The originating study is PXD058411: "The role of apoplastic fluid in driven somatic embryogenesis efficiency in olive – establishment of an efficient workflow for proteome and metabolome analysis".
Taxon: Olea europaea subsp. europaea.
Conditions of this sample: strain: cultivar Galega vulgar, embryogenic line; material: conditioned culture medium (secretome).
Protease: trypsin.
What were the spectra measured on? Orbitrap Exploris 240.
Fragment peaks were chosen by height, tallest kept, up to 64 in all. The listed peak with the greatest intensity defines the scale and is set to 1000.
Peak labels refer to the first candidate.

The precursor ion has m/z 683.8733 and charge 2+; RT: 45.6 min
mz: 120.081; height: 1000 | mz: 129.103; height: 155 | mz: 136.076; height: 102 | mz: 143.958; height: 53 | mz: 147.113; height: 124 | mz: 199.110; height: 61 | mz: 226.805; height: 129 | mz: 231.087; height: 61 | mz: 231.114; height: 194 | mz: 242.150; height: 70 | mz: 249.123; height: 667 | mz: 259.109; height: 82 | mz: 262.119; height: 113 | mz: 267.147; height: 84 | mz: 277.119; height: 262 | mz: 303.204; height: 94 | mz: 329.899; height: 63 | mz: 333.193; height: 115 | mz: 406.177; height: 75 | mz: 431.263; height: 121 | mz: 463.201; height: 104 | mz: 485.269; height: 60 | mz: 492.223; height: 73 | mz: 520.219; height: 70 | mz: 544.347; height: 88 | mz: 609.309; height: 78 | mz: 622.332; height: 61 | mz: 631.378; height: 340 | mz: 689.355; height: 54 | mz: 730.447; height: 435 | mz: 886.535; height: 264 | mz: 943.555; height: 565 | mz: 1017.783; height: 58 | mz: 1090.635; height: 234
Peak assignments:
y1+ +K: 147.113
y3+ +GV: 303.204
y4+ +Q: 431.263
y5+ +L: 544.347
y6+ +S: 631.378
y7+ +V: 730.447
y9+ +GV: 886.535
y10+ +G: 943.555
y11+ +F: 1090.635
b2+ +EF: 277.119
y1-H2O+: 129.103
b2-H2O+: 259.109
b3-H2O+: 406.177
b4-H2O+: 463.201
b5-H2O+: 520.219
a2+: 249.123
int(LQ): 242.150
int(FGG): 262.119
immonium F: 120.081
Hits: {"EFFGGVVSLQGVK": "very high"}
Mods: none
Elemental formula: C64H99N15O18
Calculated mass: 1365.7293 Da
Mass error: +2.0 ppm
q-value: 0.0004
Taxon: Olea europaea
Observed mass: 1365.732 Da